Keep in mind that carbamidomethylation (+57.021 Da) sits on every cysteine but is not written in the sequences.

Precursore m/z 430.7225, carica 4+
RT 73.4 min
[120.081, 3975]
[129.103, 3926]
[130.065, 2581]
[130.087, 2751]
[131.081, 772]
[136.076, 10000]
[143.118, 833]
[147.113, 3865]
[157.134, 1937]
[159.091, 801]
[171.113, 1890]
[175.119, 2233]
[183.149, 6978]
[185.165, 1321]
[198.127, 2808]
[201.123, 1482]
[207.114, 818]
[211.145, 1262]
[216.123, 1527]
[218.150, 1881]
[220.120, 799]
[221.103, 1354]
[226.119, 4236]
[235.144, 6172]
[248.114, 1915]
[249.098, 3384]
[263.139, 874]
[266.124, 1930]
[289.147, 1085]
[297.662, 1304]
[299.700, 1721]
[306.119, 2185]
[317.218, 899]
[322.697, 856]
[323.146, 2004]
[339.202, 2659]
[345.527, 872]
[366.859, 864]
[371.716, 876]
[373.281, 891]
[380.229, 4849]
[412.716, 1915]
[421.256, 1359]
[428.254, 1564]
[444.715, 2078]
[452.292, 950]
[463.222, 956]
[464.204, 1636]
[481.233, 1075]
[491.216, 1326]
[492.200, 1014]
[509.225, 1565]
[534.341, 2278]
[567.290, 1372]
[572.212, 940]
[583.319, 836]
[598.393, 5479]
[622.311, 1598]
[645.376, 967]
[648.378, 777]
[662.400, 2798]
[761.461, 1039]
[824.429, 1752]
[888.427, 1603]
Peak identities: 147.113 is y1+ +K; 218.150 is y2+ +A; 317.218 is y3+ +V; 583.319 is y5+ +HE; 888.427 is y8+ +SAM[Oxidation]; 444.715 is y8++; 366.859 is y10+++ +PI; 266.124 is b2+ +QH; 323.146 is b3+ +G; 509.225 is b4+ +W; 622.311 is b5+ +L; 129.103 is y1-H2O+; 130.087 is y1-NH3+; 201.123 is y2-NH3+; 428.254 is y4-H2O+; 824.429 is y8-CH4SO+; 412.716 is y8-CH4SO++; 248.114 is b2-H2O+; 249.098 is b2-NH3+; 306.119 is b3-NH3+; 491.216 is b4-H2O+; 492.200 is b4-NH3+; 481.233 is a4+; 159.091 is Imm-W
Top candidate: QHGWLPISAM[Oxidation]HEVAK
Conf.: 99%
Competing matches: none
Mods: oxidation on M10; Elemental formula: C77H118N22O21S; Monoisotopic mass: 1718.8563 Da; Mass error: +2.7 ppm; Intensity explained: 33%; Backbone bonds with an ion: 9 of 14; Measured neutral mass: 1718.861 Da

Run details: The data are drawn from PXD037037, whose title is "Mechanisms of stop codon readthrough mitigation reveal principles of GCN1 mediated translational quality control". The study's record names Caenorhabditis elegans and Homo sapiens. Digestion: trypsin. Setup: Q Exactive HF, HCD.